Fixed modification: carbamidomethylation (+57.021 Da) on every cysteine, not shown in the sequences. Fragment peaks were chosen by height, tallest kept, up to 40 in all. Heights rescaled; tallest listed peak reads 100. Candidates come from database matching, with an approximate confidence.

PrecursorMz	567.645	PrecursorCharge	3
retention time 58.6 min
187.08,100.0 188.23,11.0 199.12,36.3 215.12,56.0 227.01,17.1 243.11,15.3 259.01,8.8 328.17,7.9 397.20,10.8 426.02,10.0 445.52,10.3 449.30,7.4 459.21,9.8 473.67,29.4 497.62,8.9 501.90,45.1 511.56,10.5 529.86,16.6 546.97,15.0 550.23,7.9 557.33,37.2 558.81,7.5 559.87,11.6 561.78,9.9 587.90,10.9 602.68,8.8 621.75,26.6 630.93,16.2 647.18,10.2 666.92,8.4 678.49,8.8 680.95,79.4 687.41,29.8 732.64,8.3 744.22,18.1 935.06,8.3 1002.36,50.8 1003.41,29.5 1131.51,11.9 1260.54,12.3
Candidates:
1. TLIIEEPEEHLHLK | 99%
Modified residues: none | Calculated mass: 1699.9145 Da | Matched intensity: 62% | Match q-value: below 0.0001 | Protein: Endonuclease GajA/Old nuclease/RecF-like AAA domain-containing protein (HMPREF0389_01439, D6GTK1) | Position in protein: 308-321 | Organism: Filifactor alocis | Precursor neutral mass: 1699.913 Da | Residues the ladder does not order: T1-L2, P7-L11, H12-K14
Assignments:
| m/z | ion |
|---|---|
| 187.08 | a2 |
| 199.12 | y3²⁺ |
| 215.12 | b2 |
| 243.11 | y2-NH3 |
| 328.17 | b3 |
| 397.20 | y3 |
| 501.90 | y8²⁺ |
| 557.33 | y9-H2O²⁺ |
| 561.78 | parent-H2O³⁺ |
| 621.75 | y10-H2O²⁺ |
| 630.93 | y10²⁺ |
| 678.49 | y11-H2O²⁺ |
| 687.41 | y11²⁺ |
| 744.22 | y12²⁺ |
| 1002.36 | y8 |
| 1003.41 | y8 M+1 |
| 1131.51 | y9 |
| 1260.54 | y10 |

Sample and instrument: Taxonomy: Filifactor alocis. The sample: material: cells; medium: fastidious anaerobe agar; time: 3 days; extract: tryptic digest (PreOmics iST). For digestion, trypsin was used. Spectra were acquired by HCD fragmentation; the instrument was Orbitrap Fusion. MS2 resolution: low (0.5 m/z tolerance).